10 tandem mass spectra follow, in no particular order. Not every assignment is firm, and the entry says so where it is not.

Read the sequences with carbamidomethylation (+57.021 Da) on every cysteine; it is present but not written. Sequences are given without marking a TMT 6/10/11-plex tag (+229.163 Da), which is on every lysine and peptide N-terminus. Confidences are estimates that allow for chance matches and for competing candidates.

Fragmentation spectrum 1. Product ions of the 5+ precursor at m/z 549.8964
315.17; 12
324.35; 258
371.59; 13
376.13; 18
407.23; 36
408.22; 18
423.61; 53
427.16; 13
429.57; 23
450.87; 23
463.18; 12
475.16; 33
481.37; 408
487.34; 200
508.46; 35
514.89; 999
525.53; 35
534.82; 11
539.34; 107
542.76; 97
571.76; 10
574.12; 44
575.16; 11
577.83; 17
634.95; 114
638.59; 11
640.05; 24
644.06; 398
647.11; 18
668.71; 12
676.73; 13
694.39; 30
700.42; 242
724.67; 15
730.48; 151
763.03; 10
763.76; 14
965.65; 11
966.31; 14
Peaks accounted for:
mz,ion
324.35,y4++
644.06,y11++
574.12,b4
407.23,b7++
730.48,b11++
700.42,y5-H2O
634.95,y11-H2O++
475.16,a3
575.16,b4 isotope
Rank 1: SDAAPAASDSKPSSAEPAPSSK (prob. 0.90)
Share of listed intensity explained: 36%; Bonds covered: 4 of 21; Observed mass: 2744.446 Da; Residues the ladder does not order: S1-A4, P5-A7, S8-K11, P12-A18, P19-K22

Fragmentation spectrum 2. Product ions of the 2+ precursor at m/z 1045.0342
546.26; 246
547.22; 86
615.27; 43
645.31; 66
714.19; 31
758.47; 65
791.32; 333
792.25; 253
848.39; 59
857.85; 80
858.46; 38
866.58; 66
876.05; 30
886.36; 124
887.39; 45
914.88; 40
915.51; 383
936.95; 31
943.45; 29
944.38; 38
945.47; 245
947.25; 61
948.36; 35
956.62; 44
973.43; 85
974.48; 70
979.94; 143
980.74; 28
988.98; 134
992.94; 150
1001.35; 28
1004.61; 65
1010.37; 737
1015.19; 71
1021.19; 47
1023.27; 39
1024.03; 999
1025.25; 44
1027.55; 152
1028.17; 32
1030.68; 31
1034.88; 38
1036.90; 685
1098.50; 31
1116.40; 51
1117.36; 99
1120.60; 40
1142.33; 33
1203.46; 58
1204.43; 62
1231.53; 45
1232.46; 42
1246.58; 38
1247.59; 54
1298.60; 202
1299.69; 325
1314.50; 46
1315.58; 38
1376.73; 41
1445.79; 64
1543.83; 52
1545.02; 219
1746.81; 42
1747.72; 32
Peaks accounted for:
mz,ion
791.32,y7
1116.40,y10
1203.46,y11
1543.83,y14
546.26,b3
645.31,b4
758.47,b5
886.36,b6
973.43,b7
1298.60,b10
857.85,b14++
979.94,b16++
1001.35,y9-H2O
1098.50,y10-H2O
1314.50,y12-NH3
858.46,a6
945.47,a7
1036.90,precursor-NH3++
547.22,b3 isotope
887.39,b6 isotope
1315.58,y12-NH3 isotope
Rank 1: NSDVLQSPLDSTARDEL (prob. 0.99)
Share of listed intensity explained: 36%; Bonds covered: 8 of 16; Observed mass: 2088.054 Da; Residues the ladder does not order: N1-D3, P8-D10, S11-R14, D15-E16

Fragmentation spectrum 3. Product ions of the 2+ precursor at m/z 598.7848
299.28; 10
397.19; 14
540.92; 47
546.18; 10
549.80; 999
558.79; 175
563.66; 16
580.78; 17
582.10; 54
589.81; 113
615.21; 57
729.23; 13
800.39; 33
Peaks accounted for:
mz,ion
615.21,y7
800.39,y9
582.10,b3
549.80,precursor-H3PO4++
589.81,precursor-H2O++
Rank 1: S[Phospho]ANPAGAGSR (prob. 0.90)
Share of listed intensity explained: 81%; Bonds covered: 2 of 9; Observed mass: 1195.555 Da; Residues the ladder does not order: A2-N3, P4-R10

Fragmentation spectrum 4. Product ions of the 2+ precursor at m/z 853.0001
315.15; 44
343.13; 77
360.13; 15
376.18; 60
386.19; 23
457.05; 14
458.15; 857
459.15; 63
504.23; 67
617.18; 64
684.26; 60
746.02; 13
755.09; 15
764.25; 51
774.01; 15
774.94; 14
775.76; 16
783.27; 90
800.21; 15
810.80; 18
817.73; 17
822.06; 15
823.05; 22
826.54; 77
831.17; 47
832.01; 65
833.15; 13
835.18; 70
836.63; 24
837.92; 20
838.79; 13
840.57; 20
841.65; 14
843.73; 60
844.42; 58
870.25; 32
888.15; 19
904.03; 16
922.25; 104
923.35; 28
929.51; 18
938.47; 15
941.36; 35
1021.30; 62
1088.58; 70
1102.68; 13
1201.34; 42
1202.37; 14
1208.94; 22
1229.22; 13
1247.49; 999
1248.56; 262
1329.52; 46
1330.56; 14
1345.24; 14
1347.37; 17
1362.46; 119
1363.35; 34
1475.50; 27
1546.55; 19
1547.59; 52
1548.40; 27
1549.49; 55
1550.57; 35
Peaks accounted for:
mz,ion
376.18,y1
504.23,y2
617.18,y3
764.25,y4
835.18,y5
922.25,y6
1021.30,y7
1247.49,y9
1362.46,y10
343.13,b1
458.15,b2
684.26,b4
783.27,b5
870.25,b6
941.36,b7
1088.58,b8
1201.34,b9
1329.52,b10
315.15,a1
843.73,precursor-H2O++
459.15,b2 isotope
1202.37,b9 isotope
1248.56,y9 isotope
1330.56,b10 isotope
1363.35,y10 isotope
Rank 1: IDPEVSAFLQK (prob. 0.99)
Share of listed intensity explained: 78%; Bonds covered: 9 of 10; Observed mass: 1703.986 Da; Residues the ladder does not order: P3-E4

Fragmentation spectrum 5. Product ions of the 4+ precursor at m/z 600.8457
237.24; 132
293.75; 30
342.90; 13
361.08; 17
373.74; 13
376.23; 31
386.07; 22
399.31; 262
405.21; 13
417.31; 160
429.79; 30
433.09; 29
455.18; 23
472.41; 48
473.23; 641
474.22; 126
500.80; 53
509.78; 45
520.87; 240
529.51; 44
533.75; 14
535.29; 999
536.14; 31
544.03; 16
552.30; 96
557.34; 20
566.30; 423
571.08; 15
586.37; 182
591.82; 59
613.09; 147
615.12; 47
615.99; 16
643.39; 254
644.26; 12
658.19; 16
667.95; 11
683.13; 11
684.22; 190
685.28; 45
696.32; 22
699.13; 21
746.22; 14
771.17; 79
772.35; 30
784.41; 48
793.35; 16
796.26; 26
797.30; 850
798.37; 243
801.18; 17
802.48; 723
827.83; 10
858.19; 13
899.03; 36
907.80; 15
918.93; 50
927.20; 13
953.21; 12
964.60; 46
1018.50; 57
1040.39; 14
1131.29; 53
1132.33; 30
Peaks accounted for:
mz,ion
376.23,y1
473.23,y2
237.24,y2++
293.75,y3++
417.31,y5++
696.32,y10++
802.48,y12++
684.22,b4
797.30,b5
399.31,b5++
615.12,b9++
784.41,b12++
455.18,y2-H2O
899.03,b14-H2O++
586.37,y3 or y8++
474.22,y2 isotope
685.28,b4 isotope
798.37,b5 isotope
Rank 1: IIDLIPDGYPQISCLPK (prob. 0.99)
Share of listed intensity explained: 54%; Bonds covered: 8 of 16; Observed mass: 2399.354 Da; Residues the ladder does not order: I1-L4, P6-D7, G8-Y9, P10-I12, S13-C14

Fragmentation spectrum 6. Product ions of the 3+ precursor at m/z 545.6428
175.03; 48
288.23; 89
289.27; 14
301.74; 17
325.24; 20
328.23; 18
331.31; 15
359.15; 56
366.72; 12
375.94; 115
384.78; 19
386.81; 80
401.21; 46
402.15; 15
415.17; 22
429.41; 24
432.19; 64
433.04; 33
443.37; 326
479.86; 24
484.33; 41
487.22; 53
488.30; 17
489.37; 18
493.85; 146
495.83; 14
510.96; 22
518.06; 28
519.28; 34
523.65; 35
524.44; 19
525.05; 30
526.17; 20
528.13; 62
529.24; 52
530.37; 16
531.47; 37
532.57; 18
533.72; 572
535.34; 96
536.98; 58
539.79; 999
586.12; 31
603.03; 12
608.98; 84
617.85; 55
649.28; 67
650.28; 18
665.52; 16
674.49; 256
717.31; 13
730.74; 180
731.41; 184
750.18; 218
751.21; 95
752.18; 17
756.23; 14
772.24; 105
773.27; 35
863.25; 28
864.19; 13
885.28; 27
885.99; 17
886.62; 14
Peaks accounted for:
mz,ion
175.03,y1
288.23,y2
401.21,y3
649.28,y5
325.24,y5++
750.18,y6
375.94,y6++
432.19,y7++
586.12,b3
772.24,b4
885.28,b5
443.37,b5++
493.85,b6++
617.85,b8++
674.49,b9++
730.74,b10++
535.34,b7-H2O++
608.98,b8-H2O++
539.79,precursor-H2O+++
402.15,y3 isotope
650.28,y5 isotope
751.21,y6 isotope
773.27,b4 isotope
Rank 1: LDQWLTTM[Oxidation]LLR (prob. 0.99)
Share of listed intensity explained: 63%; Bonds covered: 7 of 10; Observed mass: 1633.907 Da; Residues the ladder does not order: L1-Q3, T7-M8

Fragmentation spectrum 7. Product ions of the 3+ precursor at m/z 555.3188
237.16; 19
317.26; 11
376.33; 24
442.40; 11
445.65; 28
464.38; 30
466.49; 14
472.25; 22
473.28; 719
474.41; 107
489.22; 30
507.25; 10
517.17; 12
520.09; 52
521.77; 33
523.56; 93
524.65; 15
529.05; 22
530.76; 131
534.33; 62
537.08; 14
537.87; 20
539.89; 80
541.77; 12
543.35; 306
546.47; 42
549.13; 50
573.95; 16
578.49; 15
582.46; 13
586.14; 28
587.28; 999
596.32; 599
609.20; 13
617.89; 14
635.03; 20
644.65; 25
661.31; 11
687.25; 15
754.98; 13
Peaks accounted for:
mz,ion
376.33,y1
473.28,y2
445.65,b7++
489.22,b8++
539.89,b9++
596.32,b10++
530.76,b9-H2O++
587.28,b10-H2O++
474.41,y2 isotope
Rank 1: SPGASNFSTLPK (prob. 0.90)
Share of listed intensity explained: 72%; Bonds covered: 5 of 11; Observed mass: 1662.935 Da; Residues the ladder does not order: S1-F7

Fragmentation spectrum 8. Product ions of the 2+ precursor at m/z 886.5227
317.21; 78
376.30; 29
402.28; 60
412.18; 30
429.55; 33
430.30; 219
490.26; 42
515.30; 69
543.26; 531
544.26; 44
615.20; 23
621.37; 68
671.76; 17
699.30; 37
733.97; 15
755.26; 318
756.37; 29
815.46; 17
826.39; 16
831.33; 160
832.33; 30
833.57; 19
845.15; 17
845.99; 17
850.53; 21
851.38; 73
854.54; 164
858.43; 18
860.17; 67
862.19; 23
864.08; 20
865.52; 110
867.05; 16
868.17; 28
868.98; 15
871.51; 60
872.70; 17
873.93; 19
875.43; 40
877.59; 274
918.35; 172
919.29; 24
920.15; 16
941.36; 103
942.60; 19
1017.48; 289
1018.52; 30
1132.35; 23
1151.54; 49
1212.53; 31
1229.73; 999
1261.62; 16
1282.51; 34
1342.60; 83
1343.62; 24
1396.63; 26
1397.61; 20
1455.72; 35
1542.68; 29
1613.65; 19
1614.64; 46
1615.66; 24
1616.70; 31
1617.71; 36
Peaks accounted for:
mz,ion
376.30,y1
490.26,y2
621.37,y3
831.33,y5
918.35,y6
1017.48,y7
1132.35,y8
1229.73,y9
615.20,y9++
1342.60,y10
1455.72,y11
317.21,b1
430.30,b2
543.26,b3
755.26,b5
854.54,b6
941.36,b7
1151.54,b9
1282.51,b10
1396.63,b11
1212.53,y9-NH3
412.18,b2-H2O
402.28,a2
515.30,a3
877.59,precursor-H2O++
544.26,b3 isotope
756.37,b5 isotope
832.33,y5 isotope
919.29,y6 isotope
1018.52,y7 isotope
1343.62,y10 isotope
1397.61,b11 isotope
Rank 1: SLLPDVSPIMNK (prob. 0.99)
Share of listed intensity explained: 81%; Bonds covered: 10 of 11; Observed mass: 1771.031 Da; Residues the ladder does not order: P8-I9

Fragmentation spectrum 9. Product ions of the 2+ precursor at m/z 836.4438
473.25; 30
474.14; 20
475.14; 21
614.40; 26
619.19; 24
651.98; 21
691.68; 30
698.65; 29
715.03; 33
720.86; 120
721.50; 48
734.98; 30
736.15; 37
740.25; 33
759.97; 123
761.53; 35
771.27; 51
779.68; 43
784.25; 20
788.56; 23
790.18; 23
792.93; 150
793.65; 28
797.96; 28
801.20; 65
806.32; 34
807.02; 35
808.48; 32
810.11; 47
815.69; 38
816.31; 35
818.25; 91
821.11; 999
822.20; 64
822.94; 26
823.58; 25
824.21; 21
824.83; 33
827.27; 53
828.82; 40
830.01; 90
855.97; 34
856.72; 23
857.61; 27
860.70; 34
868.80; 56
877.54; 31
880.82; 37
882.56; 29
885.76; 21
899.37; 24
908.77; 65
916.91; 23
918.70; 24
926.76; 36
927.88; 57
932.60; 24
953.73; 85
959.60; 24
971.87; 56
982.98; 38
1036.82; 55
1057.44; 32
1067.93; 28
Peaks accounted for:
mz,ion
473.25,b3
Rank 1: DAGSWWLAVPGAGR (prob. 0.60)
Observed mass: 1670.873 Da

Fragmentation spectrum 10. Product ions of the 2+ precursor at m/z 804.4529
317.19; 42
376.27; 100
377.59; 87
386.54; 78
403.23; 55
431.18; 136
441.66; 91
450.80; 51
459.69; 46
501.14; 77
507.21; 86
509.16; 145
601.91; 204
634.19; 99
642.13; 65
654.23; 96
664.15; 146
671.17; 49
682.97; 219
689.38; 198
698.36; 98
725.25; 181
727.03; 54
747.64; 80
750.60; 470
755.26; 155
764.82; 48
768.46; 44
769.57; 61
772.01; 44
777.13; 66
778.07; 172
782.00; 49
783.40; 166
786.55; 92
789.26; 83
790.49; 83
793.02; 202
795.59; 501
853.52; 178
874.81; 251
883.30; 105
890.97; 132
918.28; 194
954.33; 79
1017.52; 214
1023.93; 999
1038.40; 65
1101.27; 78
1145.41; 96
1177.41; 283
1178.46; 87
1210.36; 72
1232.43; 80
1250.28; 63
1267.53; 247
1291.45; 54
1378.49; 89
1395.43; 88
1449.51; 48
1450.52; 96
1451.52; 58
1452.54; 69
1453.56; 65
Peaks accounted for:
mz,ion
376.27,y1
507.21,y2
654.23,y3
725.25,y4
853.52,y5
1177.41,y8
1291.45,y9
317.19,b1
431.18,b2
642.13,b4
755.26,b5
883.30,b6
954.33,b7
1101.27,b8
1232.43,b9
403.23,a2
795.59,precursor-H2O++
1178.46,y8 isotope
Rank 1: SNPNIQAFMK (prob. 0.99)
Share of listed intensity explained: 28%; Bonds covered: 8 of 9; Observed mass: 1606.891 Da; Residues the ladder does not order: P3-N4

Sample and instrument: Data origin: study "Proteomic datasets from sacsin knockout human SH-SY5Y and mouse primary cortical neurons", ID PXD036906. The sample under study is from Mus musculus. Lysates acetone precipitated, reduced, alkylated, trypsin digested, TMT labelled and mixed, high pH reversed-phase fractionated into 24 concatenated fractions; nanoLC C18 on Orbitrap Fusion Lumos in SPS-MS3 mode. The protein sample was treated with trypsin for digestion. Peptide fragmentation: CID. MS2 resolution: low (0.5 m/z tolerance).